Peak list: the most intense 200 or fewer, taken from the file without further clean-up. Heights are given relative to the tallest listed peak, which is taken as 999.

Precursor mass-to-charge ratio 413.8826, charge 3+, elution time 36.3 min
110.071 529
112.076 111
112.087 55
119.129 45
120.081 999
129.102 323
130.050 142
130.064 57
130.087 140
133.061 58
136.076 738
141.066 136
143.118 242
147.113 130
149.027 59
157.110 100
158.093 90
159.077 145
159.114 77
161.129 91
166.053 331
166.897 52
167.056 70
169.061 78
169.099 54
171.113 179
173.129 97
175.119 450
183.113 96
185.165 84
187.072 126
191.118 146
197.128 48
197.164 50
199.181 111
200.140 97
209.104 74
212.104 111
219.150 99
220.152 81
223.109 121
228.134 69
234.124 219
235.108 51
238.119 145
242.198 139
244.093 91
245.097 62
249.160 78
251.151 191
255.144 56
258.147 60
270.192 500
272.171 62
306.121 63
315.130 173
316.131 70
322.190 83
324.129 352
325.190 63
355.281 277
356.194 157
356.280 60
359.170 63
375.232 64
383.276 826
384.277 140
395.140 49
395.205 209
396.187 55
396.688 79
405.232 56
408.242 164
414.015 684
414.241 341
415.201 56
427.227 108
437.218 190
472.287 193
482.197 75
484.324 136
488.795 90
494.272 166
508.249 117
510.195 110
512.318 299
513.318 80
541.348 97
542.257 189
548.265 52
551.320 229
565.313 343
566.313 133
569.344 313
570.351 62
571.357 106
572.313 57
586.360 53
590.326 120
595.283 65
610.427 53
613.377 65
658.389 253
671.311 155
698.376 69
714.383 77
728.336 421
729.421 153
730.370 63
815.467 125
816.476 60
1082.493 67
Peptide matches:
* RLLEGEDAHLS	0.99
Mods: none
Calculated mass: 1238.6255 Da
Precursor error: +0.4 ppm
Explained intensity: 28%
Cleavages seen: 7 of 10
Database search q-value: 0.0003
Measured neutral mass: 1238.626 Da
Stretches of unproven order: R1-L2, H9-S11
Assigned peaks:
110.071 immonium H
112.087 immonium R-NH3
242.198 a2
270.192 b2
322.190 internal AHL
324.129 internal DAH
355.281 a3
356.194 y3
356.280 a3+i
383.276 b3
384.277 b3+i
427.227 y4
484.324 a4
512.318 b4
513.318 b4+i
541.348 a5
542.257 y5
551.320 b5-H2O
569.344 b5
570.351 b5+i
671.311 y6
698.376 b6

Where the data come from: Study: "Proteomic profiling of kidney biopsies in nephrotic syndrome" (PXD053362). Sample organism: Homo sapiens. Kidney biopsies from children and adults with idiopathic nephrotic syndrome, classified as minimal change disease or focal segmental glomerulosclerosis across three age groups, were laser-microdissected into glomeruli and tubulointerstitium and analysed by label-free proteomics. The aim was to find proteomic patterns related to histological pattern and age. Conditions of this sample: material: laser-microdissected kidney biopsy tissue (FFPE); clinical group: idiopathic nephrotic syndrome. Proteins were cut into peptides with trypsin. Instrument: Orbitrap Exploris 480 (fragmentation by HCD).